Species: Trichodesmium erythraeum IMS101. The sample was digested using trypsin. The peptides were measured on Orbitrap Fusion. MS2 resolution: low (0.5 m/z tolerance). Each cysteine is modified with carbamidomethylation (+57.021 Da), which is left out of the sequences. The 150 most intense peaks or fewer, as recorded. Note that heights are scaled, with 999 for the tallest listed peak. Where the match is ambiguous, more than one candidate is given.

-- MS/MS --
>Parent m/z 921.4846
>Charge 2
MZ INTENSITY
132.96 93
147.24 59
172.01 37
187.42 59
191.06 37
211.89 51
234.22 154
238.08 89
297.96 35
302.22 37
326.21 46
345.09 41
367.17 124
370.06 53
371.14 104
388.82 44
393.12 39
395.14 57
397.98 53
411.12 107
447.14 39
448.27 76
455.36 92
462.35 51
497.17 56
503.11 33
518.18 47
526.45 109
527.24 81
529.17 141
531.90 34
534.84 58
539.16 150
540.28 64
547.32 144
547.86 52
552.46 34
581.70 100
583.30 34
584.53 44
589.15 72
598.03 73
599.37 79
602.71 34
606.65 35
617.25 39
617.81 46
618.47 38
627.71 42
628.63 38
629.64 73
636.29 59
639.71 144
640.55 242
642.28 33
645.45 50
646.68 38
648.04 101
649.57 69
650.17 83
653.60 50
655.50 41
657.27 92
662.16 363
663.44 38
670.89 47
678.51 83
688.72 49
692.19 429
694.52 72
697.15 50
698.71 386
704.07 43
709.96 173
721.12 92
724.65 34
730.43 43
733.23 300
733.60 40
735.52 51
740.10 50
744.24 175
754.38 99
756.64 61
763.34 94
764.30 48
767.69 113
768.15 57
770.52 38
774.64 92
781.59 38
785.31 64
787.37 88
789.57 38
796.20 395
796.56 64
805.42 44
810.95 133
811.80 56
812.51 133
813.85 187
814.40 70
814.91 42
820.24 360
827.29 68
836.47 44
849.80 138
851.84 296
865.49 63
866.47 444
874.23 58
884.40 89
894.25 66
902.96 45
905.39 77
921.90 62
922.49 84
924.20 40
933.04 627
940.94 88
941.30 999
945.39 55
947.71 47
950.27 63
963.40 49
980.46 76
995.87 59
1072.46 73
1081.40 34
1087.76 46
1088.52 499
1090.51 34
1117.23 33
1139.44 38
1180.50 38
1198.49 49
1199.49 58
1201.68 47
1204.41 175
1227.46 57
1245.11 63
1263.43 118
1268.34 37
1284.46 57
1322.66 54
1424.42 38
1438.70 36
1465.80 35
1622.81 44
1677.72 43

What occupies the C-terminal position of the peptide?
K (lysine).

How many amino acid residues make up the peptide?
Residues: 17.

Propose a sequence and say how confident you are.
KSPANQQPVETDVTLSK [confident, 99%]

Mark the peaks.
147.24 -> y1, 234.22 -> y2, 448.27 -> y4, 547.32 -> y5, 662.16 -> y6, 763.34 -> y7, 1088.52 -> y10, 813.85 -> y15^2+, 754.38 -> b7, 1180.50 -> b11, 529.17 -> y5-H2O, 367.17 -> b4-NH3, 1677.72 -> b16-H2O, 764.30 -> y7 isotope

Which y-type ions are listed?
y1, y2, y4, y5, y6, y7, y10 and y15.

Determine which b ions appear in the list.
b7 and b11.

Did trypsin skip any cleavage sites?
The enzyme failed to cut after K1, giving a count of 1.

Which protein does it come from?
CpcD phycobilisome linker-like (Tery_0986, Q117F8), residues 268 to 284.